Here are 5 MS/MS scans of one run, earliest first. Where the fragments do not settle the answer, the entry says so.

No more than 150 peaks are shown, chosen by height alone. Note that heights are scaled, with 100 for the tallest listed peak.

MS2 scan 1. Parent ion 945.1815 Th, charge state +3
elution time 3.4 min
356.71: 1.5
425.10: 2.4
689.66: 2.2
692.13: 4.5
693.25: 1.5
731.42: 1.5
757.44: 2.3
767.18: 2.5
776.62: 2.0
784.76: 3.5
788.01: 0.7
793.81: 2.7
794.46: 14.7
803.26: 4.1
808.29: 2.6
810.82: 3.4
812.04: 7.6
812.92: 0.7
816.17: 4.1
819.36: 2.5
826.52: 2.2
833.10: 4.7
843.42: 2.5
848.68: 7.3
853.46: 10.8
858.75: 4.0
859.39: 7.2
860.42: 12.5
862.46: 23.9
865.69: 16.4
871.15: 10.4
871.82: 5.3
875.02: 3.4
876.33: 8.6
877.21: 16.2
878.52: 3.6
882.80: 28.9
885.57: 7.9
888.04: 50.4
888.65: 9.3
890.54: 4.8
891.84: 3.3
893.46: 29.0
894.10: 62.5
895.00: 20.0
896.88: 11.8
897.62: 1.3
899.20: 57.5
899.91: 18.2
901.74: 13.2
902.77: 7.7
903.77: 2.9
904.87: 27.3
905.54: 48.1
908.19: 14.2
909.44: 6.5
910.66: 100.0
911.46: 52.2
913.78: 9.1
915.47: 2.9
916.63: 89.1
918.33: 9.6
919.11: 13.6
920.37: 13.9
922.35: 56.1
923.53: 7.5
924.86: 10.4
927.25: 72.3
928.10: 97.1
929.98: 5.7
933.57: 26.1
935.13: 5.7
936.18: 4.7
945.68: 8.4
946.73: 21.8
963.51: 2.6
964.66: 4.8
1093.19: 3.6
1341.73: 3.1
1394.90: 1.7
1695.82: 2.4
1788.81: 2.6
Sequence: no confident match

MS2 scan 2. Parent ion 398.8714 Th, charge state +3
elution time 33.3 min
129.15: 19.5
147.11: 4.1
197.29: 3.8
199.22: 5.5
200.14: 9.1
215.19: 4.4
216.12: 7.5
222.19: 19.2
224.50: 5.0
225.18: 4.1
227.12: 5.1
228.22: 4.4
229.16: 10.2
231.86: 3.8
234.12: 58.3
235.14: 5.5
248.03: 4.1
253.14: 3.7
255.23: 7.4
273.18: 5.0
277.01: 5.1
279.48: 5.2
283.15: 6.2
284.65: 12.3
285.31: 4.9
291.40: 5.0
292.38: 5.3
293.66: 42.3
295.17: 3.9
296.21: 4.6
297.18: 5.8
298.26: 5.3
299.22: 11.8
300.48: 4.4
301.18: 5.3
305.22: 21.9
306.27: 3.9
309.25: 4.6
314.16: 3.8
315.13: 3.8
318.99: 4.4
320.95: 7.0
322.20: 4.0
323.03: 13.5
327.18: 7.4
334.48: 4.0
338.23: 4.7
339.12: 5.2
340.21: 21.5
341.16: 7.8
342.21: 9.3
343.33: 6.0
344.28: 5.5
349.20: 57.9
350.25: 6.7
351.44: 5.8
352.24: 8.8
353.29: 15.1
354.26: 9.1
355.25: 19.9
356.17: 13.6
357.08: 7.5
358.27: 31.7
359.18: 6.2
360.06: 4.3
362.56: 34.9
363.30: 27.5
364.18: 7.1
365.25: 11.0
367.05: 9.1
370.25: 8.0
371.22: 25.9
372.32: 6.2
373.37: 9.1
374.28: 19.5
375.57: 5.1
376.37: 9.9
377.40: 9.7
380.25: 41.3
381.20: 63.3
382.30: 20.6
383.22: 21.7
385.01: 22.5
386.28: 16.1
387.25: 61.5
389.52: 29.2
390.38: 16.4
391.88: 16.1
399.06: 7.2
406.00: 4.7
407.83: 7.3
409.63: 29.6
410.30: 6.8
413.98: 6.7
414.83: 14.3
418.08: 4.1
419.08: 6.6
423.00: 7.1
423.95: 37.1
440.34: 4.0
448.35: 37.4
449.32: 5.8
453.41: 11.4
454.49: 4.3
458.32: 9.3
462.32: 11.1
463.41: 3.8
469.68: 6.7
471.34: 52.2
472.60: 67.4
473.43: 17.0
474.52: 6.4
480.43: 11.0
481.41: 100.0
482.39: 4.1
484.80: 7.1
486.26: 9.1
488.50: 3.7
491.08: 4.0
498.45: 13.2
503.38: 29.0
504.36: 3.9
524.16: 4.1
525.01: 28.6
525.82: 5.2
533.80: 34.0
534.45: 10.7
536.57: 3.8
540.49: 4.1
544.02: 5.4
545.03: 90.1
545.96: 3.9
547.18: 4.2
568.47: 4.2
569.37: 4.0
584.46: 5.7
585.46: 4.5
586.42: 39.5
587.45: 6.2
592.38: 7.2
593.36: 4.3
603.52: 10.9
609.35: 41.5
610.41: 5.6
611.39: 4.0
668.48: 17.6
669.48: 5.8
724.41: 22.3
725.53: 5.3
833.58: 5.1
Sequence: NVGSIDVFSEK, probability 80%; or another sequence or form, probability 20%
Explained peaks:
- y1-H2O, 129.15
- y1, 147.11
- b6²⁺, 293.66
- y5²⁺, 305.22
- b4-H2O, 340.21
- b4, 358.27
- b4 M+1, 359.18
- y6²⁺, 362.56
- y3, 363.30
- y3 M+1, 364.18
- b5, 471.34
- b10²⁺, 525.01
- b6, 586.42
- b6 M+1, 587.45
- y5, 609.35
- y5 M+1, 610.41
- y6, 724.41
- y6 M+1, 725.53

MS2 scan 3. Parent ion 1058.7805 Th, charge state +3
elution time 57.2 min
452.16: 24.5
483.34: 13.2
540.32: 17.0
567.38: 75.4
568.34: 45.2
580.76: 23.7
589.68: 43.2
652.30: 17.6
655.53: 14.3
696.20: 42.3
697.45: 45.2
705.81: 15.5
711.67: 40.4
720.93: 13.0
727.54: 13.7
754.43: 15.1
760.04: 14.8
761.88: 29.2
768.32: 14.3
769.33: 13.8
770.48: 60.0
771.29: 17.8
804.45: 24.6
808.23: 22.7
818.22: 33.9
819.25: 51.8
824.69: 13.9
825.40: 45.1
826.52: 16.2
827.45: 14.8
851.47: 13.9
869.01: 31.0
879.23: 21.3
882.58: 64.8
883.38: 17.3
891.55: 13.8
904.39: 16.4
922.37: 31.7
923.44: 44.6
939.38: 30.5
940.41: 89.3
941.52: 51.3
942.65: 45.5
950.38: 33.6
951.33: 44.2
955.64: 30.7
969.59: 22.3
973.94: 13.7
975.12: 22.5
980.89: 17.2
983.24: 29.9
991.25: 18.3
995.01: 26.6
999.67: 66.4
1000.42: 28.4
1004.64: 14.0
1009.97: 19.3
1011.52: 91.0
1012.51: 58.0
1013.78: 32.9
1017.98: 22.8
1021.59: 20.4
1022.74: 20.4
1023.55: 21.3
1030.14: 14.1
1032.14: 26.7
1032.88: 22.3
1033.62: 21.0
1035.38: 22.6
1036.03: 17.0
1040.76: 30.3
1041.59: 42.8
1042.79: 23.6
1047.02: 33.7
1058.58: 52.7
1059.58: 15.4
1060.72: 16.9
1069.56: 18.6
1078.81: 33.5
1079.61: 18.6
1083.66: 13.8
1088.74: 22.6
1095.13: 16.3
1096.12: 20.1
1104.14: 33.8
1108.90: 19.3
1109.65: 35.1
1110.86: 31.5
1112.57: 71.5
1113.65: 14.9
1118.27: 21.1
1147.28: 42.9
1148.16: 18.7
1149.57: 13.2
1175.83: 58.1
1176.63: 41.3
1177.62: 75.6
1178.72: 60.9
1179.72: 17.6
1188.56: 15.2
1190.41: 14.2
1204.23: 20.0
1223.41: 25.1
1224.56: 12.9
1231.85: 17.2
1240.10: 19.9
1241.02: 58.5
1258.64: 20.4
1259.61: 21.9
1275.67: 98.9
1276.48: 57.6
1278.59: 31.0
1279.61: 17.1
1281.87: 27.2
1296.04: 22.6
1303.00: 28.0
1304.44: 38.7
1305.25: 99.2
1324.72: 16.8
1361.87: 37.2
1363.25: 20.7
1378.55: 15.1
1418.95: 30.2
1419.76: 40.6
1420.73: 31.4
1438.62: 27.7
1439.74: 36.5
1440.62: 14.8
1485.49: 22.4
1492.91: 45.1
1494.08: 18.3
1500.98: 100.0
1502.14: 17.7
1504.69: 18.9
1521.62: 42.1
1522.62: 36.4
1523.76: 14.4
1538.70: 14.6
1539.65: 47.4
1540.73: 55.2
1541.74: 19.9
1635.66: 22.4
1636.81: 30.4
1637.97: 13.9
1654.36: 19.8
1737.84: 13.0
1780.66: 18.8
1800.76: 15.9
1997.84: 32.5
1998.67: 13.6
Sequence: none found

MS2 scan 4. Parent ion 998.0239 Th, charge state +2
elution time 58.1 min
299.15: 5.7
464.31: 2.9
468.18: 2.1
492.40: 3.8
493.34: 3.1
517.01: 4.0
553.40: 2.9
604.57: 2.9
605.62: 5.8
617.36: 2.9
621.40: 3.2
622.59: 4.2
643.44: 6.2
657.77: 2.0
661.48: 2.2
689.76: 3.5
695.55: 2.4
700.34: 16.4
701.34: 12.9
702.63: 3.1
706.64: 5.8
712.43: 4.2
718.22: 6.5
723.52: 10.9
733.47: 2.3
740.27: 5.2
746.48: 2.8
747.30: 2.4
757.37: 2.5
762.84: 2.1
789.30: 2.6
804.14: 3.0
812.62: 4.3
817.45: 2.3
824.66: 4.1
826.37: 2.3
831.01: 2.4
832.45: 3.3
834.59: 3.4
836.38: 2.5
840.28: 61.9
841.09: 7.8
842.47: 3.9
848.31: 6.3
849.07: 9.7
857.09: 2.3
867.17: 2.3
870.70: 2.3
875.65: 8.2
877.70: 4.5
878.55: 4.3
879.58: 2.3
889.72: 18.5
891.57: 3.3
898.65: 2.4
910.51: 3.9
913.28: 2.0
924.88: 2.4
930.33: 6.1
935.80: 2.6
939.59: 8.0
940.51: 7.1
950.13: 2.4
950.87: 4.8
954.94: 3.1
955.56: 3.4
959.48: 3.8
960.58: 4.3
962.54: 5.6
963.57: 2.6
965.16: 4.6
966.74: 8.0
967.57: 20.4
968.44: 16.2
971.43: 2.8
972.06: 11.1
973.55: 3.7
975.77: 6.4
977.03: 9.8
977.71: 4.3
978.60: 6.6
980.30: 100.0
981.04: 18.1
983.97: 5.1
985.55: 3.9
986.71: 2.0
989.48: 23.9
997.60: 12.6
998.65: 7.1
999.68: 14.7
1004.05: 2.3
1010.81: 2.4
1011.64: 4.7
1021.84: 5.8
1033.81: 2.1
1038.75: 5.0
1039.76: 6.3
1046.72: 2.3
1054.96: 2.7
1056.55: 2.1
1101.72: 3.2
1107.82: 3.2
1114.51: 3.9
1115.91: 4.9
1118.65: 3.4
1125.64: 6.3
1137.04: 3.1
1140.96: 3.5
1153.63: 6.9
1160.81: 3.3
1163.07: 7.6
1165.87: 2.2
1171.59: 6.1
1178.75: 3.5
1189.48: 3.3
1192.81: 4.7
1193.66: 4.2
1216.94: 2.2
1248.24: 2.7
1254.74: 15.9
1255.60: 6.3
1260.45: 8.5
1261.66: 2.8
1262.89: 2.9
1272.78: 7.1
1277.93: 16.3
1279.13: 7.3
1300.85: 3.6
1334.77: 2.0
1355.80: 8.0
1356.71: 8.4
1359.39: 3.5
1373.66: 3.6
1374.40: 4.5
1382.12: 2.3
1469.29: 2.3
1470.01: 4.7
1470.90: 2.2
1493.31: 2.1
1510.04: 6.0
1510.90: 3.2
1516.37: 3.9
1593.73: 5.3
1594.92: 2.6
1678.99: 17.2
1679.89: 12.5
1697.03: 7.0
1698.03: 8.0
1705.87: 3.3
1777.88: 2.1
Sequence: no confident match

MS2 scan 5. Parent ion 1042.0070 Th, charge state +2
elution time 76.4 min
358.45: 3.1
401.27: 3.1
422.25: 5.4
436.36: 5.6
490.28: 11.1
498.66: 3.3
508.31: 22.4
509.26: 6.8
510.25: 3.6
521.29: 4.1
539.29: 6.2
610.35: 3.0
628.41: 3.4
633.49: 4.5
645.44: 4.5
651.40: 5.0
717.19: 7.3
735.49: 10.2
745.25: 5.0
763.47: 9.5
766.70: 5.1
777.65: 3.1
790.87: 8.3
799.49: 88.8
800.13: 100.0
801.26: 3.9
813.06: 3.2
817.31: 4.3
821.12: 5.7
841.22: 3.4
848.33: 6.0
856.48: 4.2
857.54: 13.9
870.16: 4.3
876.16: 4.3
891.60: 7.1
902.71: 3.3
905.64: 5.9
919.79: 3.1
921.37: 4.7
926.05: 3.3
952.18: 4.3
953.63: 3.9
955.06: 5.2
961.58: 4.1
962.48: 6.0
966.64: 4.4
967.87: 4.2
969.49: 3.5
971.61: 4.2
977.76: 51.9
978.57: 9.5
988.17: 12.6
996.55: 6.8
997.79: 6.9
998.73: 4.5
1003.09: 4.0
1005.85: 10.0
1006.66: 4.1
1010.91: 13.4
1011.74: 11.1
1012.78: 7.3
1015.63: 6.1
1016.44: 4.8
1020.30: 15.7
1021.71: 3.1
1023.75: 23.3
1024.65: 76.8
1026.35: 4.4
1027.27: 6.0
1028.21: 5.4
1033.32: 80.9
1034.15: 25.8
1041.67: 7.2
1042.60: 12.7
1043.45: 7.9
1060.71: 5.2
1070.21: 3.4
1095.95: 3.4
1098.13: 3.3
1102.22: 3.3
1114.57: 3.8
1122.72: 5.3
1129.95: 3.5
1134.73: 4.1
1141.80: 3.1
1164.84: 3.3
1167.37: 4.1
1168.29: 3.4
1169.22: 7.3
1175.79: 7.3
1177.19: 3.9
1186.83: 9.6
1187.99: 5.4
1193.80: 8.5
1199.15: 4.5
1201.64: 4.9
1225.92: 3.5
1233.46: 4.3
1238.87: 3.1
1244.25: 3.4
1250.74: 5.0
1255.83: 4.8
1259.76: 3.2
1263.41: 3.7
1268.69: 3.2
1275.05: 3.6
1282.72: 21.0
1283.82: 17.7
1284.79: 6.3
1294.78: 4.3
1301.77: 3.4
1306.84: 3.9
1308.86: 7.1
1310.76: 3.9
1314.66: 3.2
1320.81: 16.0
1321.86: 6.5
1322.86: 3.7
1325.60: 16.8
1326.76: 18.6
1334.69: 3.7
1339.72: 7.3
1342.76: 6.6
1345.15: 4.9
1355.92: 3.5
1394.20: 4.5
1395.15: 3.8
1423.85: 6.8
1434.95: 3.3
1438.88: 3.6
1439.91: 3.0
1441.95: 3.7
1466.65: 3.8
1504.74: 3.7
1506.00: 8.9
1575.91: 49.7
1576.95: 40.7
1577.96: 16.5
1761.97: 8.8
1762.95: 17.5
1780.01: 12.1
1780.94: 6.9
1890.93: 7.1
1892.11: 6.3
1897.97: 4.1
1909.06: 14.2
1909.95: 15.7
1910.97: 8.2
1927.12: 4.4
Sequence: unidentified

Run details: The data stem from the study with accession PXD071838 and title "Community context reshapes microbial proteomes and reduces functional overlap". Peptides were generated by digestion with trypsin. Frag. method: CID. Expect fragment mass errors of up to 0.5 m/z.